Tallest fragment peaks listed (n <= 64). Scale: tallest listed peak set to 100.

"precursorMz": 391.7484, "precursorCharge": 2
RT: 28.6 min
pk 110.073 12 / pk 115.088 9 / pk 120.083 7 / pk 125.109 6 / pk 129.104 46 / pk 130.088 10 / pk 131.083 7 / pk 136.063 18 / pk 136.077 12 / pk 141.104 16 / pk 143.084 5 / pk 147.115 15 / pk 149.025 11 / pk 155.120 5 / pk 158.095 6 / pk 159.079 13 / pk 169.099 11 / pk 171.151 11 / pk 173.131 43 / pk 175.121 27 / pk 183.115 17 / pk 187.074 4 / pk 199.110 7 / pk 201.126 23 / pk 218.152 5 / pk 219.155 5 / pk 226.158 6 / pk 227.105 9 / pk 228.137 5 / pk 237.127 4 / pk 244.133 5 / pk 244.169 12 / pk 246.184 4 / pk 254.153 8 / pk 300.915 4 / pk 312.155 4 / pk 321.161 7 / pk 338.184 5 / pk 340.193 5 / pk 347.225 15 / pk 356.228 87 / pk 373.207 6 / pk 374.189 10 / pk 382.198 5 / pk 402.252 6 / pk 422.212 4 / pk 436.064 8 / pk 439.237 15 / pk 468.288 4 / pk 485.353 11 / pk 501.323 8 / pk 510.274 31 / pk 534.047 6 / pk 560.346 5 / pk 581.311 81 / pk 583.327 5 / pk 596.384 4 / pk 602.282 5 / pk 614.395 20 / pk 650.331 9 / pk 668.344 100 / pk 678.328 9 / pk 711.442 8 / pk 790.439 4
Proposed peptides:
1) APELKPK, probability 98%
Modified residues: none; Calculated mass: 781.4698 Da; Explained intensity: 30%; Backbone bonds with an ion: 5 of 6; Measured neutral mass: 781.482 Da; Stretches of unproven order: L4-K5
Interpreted peaks:
pk 110.073 12 "none" / pk 115.088 9 "none" / pk 120.083 7 "none" / pk 125.109 6 "none" / pk 129.104 46 "y(1)-H2O" / pk 130.088 10 "y(1)-NH3" / pk 131.083 7 "none" / pk 136.063 18 "none" / pk 136.077 12 "none" / pk 141.104 16 "a(2)" / pk 143.084 5 "none" / pk 147.115 15 "y(1)" / pk 149.025 11 "none" / pk 155.120 5 "none" / pk 158.095 6 "none" / pk 159.079 13 "none" / pk 169.099 11 "b(2)" / pk 171.151 11 "none" / pk 173.131 43 "none" / pk 175.121 27 "none" / pk 183.115 17 "none" / pk 187.074 4 "none" / pk 199.110 7 "none" / pk 201.126 23 "none" / pk 218.152 5 "none" / pk 219.155 5 "none" / pk 226.158 6 "y(2)-H2O" / pk 227.105 9 "none" / pk 228.137 5 "none" / pk 237.127 4 "none" / pk 244.133 5 "none" / pk 244.169 12 "y(2)" / pk 246.184 4 "none" / pk 254.153 8 "none" / pk 300.915 4 "none" / pk 312.155 4 "none" / pk 321.161 7 "none" / pk 338.184 5 "none" / pk 340.193 5 "PEL internal" / pk 347.225 15 "y(6)-H2O^2+" / pk 356.228 87 "y(6)^2+" / pk 373.207 6 "none" / pk 374.189 10 "none" / pk 382.198 5 "none" / pk 402.252 6 "none" / pk 422.212 4 "none" / pk 436.064 8 "none" / pk 439.237 15 "none" / pk 468.288 4 "PELK internal" / pk 485.353 11 "y(4)" / pk 501.323 8 "none" / pk 510.274 31 "none" / pk 534.047 6 "none" / pk 560.346 5 "none" / pk 581.311 81 "none" / pk 583.327 5 "none" / pk 596.384 4 "y(5)-H2O" / pk 602.282 5 "none" / pk 614.395 20 "y(5)" / pk 650.331 9 "none" / pk 668.344 100 "none" / pk 678.328 9 "none" / pk 711.442 8 "y(6)" / pk 790.439 4 "none"

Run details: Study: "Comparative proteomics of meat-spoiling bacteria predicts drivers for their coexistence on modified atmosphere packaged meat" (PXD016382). Sample details: material: bacterial cells; medium: meat simulation medium; time: exponential growth phase. The peptides result from digestion with trypsin. Mass spectrometer: Q Exactive HF-X. Fragmentation method: HCD.